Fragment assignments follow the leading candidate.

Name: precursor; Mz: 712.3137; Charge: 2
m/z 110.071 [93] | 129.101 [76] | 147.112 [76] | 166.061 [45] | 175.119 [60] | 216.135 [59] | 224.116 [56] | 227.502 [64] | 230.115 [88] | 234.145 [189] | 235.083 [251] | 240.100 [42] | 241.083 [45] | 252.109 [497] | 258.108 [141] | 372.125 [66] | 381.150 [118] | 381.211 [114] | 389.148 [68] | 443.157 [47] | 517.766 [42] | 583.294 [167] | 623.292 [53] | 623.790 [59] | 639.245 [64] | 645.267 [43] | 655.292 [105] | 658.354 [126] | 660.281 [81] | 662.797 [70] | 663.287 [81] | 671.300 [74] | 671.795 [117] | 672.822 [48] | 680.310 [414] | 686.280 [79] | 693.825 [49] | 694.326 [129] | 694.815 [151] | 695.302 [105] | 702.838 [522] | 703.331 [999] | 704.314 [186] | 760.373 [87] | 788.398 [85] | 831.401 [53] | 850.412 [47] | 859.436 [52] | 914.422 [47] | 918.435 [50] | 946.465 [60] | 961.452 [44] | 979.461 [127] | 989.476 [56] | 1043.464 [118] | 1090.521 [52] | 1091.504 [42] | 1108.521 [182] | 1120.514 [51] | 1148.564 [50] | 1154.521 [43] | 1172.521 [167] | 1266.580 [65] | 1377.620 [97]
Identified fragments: b2 252.109 | prec-CH4SO 2+ 680.310 | b2-NH3 235.083 | y2 234.145 | y9-CH4SO 1108.521 | y9 1172.521 | b3 381.150 | y8 1043.464 | y3 381.211 | y10 2+ 655.292 | immonium H 110.071 | y1 147.112 | y1-H2O 129.101 | b5 639.245 | y10-CH4SO 2+ isotope 623.790 | y2-H2O 216.135 | a2 224.116 | y10-CH4SO 2+ 623.292 | y7 914.422 | y9-H2O 1154.521
Likeliest peptide: NHEEEM[Oxidation]KEFSK (confidence 99%)
PTMs: oxidation on M6 | Formula: C59H90N16O23S | Bonds covered: 8 of 10 | Source protein: IF rod domain-containing protein (KRT13, A0A3Q1LJB2) | Residues: 238-248 | Taxon: Bos taurus | Order taken from the database: M6-E8

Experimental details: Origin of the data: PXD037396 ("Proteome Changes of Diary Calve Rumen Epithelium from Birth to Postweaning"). The material is from Bos taurus. The sample: strain: Holstein; material: rumen epithelium. Protease: trypsin. The instrument in this experiment was Q Exactive HF; ions were fragmented by HCD.